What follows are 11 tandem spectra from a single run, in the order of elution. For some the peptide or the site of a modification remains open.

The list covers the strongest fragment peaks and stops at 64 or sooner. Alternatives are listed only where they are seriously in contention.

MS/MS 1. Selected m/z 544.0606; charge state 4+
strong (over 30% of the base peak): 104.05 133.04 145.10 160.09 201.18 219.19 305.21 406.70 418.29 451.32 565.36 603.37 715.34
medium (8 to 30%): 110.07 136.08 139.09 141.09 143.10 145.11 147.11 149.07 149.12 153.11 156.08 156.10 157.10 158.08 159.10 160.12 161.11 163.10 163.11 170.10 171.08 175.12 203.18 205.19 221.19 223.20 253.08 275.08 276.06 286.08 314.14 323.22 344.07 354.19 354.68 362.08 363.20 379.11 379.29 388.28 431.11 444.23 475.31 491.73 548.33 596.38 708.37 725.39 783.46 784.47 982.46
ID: [iTRAQ8plex]-IGQVGK[iTRAQ8plex]P[Oxidation]GPP[Oxidation]GPSGER
Estimated confidence: outside chance
Fragment annotation:
ion	m/z
b1	418.29
y7	715.34
y8(2+)	406.70
b3	603.37
b6(2+)	596.38
y10	982.46
y1	175.12
b2	475.31
y10(2+)	491.73

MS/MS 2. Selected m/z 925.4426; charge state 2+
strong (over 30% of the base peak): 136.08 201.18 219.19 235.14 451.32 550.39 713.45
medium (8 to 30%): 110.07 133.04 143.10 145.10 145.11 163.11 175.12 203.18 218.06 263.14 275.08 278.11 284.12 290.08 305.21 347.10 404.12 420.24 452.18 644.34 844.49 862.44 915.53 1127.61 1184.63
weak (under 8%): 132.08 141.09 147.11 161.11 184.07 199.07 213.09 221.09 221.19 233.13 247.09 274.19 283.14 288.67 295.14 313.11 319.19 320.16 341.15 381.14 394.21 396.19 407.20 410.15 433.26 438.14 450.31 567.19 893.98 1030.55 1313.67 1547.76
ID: VYGGC[Carbamidomethyl]EGPDAMYVK[iTRAQ8plex]
Estimated confidence: secure
Molecular formula: C74[13C]7H124N19[15N]O25S2
Backbone bonds with an ion: 11 of 13
Protein: Elongin-C (C7M84_022329, A0A3R7NDT7)
Residues: 11-24
Taxon: Penaeus vannamei
Fragment annotation:
ion	m/z
y1	451.32
y2	550.39
immonium Y	136.08
y3	713.45
a2	235.14
y4	844.49
y8	1184.63
y7	1127.61
int GGC[Carbamidomethyl]	275.08
immonium C(cam)	133.04
y5	915.53
b2	263.14
intact tag	305.21
int C[Carbamidomethyl]E	290.08
int EGP	284.12
int GGC[Carbamidomethyl]E	404.12
int GC[Carbamidomethyl]	218.06
int YGG	278.11
int YGGC[Carbamidomethyl]	438.14
b3	320.16
y9	1313.67
int YG	221.09
int GPDA	341.15
y6	1030.55
int PD	213.09

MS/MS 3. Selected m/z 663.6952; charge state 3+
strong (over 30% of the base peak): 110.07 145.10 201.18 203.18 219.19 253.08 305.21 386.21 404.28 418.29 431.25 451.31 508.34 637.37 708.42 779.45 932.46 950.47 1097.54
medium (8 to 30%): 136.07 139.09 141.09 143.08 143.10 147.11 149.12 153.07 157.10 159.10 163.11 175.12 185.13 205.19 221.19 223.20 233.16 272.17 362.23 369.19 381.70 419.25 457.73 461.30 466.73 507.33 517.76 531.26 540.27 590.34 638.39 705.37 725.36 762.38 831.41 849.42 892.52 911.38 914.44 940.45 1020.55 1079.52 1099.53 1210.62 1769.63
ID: no peptide assigned

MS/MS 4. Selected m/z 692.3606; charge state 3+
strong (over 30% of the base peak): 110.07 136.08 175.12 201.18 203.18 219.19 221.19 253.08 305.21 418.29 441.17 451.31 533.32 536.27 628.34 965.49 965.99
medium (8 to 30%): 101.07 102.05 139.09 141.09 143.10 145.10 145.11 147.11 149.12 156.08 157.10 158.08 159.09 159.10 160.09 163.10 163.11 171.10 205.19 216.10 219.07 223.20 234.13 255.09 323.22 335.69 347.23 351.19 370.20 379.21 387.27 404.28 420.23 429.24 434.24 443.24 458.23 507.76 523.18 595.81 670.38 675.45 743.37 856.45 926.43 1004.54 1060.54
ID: [iTRAQ8plex]-IDHSQEGFIN[Deamidated]GLPADR with an M+1 precursor
Estimated confidence: probable
Molecular formula: C83[13C]7H140N25[15N]O30
Backbone bonds with an ion: 12 of 15
Fragment annotation:
ion	m/z
immonium H	110.07
y1	175.12
y6	628.34
b2	533.32
b7(2+)	536.27
b1	418.29
y7	743.37
y4	458.23
b3(2+)	335.69
b5(2+)	443.24
b4(2+)	379.21
y8	856.45
b5-18(2+)	434.24
y10	1060.54
b6(2+)	507.76
b3	670.38
immonium Q	101.07
b4-18(2+)	370.20
immonium E	102.05

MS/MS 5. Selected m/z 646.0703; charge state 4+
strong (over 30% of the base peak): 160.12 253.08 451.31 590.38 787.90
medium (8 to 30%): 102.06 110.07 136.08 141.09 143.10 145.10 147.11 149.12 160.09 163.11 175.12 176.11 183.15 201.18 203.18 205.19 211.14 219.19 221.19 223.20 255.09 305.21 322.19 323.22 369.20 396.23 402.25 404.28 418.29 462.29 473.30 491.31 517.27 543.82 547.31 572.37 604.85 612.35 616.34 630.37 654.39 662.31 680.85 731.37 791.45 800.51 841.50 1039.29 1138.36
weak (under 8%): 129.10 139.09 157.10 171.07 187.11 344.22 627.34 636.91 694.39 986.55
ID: [iTRAQ8plex]-GGQFPSRPDNVDFEDVDGVAR
Estimated confidence: probable
Molecular formula: C104[13C]7H169N32[15N]O38
Backbone bonds with an ion: 9 of 20
Fragment annotation:
ion	m/z
b12(2+)	787.90
y1	175.12
y4	402.25
y5	517.27
b3	547.31
b10(2+)	680.85
y7	731.37
immonium E	102.06
y6	616.34
b4	694.39

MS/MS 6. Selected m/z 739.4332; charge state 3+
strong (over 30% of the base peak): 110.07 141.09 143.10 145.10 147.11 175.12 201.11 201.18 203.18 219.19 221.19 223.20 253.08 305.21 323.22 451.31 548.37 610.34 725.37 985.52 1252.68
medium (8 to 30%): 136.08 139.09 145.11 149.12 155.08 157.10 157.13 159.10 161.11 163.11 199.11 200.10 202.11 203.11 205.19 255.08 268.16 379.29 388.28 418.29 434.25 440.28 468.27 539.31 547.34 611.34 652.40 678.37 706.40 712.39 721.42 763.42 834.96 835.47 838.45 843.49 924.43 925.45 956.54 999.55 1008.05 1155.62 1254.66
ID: [iTRAQ8plex]-ELMMDAGLAK[iTRAQ8plex]PK[iTRAQ8plex]
Estimated confidence: favoured
Fragment annotation:
ion	m/z
y2	548.37
intact tag	305.21
y1	451.31
b1	434.25
b2	547.34
b5	924.43
b10(2+)	834.96
b3	678.37
y10(2+)	835.47

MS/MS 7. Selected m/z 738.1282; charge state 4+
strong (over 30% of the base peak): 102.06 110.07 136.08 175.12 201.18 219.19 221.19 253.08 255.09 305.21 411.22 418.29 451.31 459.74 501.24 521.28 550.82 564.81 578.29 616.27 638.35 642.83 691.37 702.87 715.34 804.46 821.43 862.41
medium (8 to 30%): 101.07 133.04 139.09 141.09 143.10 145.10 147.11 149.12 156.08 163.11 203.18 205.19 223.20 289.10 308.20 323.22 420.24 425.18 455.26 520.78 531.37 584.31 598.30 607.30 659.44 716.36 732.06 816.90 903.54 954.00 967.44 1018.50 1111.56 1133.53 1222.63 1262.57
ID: [iTRAQ8plex]-DIGEHAQSAAFSNN[Deamidated]GEIVIIGTTSGR
Estimated confidence: favoured
Competing matches: [iTRAQ8plex]-DIGEHAQSAAFSN[Deamidated]NGEIVIIGTTSGR - outside chance
Protein: Echinoderm microtubule-associated protein-like 1 (C7M84_007343, A0A3R7QC40)
Residues: 651-676
Taxon: Penaeus vannamei
Fragment annotation for the leading candidate:
ion	m/z
immonium H	110.07
y11-17(2+)	564.81
y6	578.29
b10(2+)	642.83
y1	175.12
y7	691.37
y8	804.46
immonium E	102.06
y9	903.54
b11(2+)	716.36
b16(2+)	967.44
b1	420.24
b9(2+)	607.30
immonium Q	101.07
b9-18(2+)	598.30
b13(2+)	816.90

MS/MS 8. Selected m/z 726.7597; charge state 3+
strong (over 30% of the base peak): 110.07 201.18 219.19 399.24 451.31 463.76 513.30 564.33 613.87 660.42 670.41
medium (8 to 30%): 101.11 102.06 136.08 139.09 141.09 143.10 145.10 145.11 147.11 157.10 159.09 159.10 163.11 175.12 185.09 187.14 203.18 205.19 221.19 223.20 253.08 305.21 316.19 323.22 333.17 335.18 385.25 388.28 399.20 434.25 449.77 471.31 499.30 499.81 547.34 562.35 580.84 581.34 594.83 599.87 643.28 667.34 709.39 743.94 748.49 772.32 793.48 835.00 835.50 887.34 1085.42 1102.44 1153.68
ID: [iTRAQ8plex]-EIIHEVYIEK[iTRAQ8plex]PSL
Estimated confidence: secure
Molecular formula: C87[13C]14H164N22[15N]2O28
Backbone bonds with an ion: 9 of 12
Protein: Laminin subunit alpha (C7M84_002668, A0A423TQC0)
Residues: 730-742
Taxon: Penaeus vannamei
Fragment annotation:
ion	m/z
b5(2+)	463.76
immonium H	110.07
b6(2+)	513.30
b3	660.42
b4(2+)	399.24
intact tag	305.21
immonium Y	136.08
b2	547.34
y3	316.19
b7(2+)	594.83
b1	434.25
y4	748.49
y7	1153.68
immonium E	102.06

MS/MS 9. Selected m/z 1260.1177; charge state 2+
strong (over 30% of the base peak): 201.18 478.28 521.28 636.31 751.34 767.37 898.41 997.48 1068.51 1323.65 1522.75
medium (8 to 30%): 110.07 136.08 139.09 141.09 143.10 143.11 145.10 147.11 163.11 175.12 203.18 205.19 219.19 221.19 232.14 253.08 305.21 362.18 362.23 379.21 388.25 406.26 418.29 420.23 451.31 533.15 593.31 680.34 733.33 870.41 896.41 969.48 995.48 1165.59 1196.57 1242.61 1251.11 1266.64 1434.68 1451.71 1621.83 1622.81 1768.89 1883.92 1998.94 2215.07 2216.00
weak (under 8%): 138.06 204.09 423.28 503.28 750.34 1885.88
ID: [iTRAQ8plex]-TDDDFVAQGTGLVESSDVFGR
Estimated confidence: favoured
Fragment annotation:
ion	m/z
b4	751.34
y4	478.28
b2	521.28
b3	636.31
b5	898.41
b6	997.48
y15	1522.75
y13	1323.65
y7	767.37
b7	1068.51
y1	175.12
y17	1768.89
p-18(2+)	1251.11
y8	896.41
b1	406.26
y3	379.21
b8	1196.57
y9	995.48
a5	870.41
y14	1451.71
y11	1165.59
y2	232.14
y16	1621.83
y18	1883.92
a6	969.48
y14-17	1434.68
y12	1266.64
y6	680.34
y19	1998.94
b4-18	733.33
y3-17	362.18
y5	593.31
b2-18	503.28
y7-17	750.34

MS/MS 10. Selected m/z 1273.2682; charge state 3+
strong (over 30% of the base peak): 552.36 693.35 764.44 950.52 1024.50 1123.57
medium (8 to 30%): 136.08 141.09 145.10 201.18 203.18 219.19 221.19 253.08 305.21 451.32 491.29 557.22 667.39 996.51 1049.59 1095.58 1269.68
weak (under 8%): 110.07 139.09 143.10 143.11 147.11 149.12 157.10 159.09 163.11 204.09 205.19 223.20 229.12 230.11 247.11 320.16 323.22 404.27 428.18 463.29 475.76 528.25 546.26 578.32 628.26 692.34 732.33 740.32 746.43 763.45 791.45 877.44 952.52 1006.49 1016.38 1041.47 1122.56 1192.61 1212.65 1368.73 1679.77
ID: [iTRAQ8plex]-WSDPSFVPSDQEAGTDDYM[Oxidation]VGYVWPDTK[iTRAQ8plex] with an M+1 precursor
Estimated confidence: probable
Competing matches: [iTRAQ8plex]-WSDPSFVP[Oxidation]SDQEAGTDDYMVGYVWPDTK[iTRAQ8plex] with an M+1 precursor - outside chance
Molecular formula: C158[13C]14H246N38[15N]2O56S
Backbone bonds with an ion: 16 of 27
Fragment annotation for the leading candidate:
ion	m/z
y4	764.44
b7	1123.57
b3	693.35
y5	950.52
y2	552.36
b6	1024.50
y1	451.32
b1	491.29
y8	1269.68
immonium Y	136.08
y6	1049.59
intact tag	305.21
int PSDQE	557.22
a6	996.51
y3	667.39
a7	1095.58
b6-18	1006.49
immonium W	159.09
int PSDQ	428.18
b2	578.32
y4-18	746.43
b5	877.44
int VG	157.10
int PSDQEA	628.26
y7	1212.65
b12	1679.77
int VGY	320.16
int AGT	230.11
y5(2+)	475.76
int M[Oxidation]V	247.11
a1	463.29
y9	1368.73

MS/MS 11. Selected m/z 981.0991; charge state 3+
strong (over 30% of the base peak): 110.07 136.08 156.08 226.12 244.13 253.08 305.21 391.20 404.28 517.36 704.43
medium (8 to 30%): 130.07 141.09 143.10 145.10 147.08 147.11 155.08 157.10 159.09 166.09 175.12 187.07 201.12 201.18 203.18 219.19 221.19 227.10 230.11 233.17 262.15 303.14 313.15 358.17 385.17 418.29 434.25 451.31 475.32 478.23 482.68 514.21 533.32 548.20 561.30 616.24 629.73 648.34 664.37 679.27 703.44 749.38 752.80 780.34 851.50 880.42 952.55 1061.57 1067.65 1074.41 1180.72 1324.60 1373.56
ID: ESHPHDM[Oxidation]NMYVFIEDVTMTSGIESR
Estimated confidence: uncertain
Competing matches: ESHPHDMNM[Oxidation]YVFIEDVTMTSGIESR - outside chance; ESHP[Oxidation]HDMNMYVFIEDVTMTSGIESR - outside chance
Protein: C-type lectin (C7M84_000901, A0A3R7QW14)
Residues: 121-145
Taxon: Penaeus vannamei
Fragment annotation for the leading candidate:
ion	m/z
y4-17(2+)	244.13
y3	391.20
immonium Y	136.08
immonium H	110.07
b10(2+)	629.73
y7	749.38
y1	175.12
b9(2+)	548.20
y2	262.15
y8	880.42
b11(2+)	679.27
b8(2+)	482.68
y6	648.34
y12	1324.60
y5	561.30
b12(2+)	752.80

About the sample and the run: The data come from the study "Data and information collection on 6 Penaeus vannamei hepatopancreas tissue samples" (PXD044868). The sample derives from Penaeus vannamei. Sample conditions: material: hepatopancreas; treatment: white spot syndrome virus infection; time: 12 h post infection. The digesting enzyme was trypsin. Mass spectrometer: Q Exactive HF.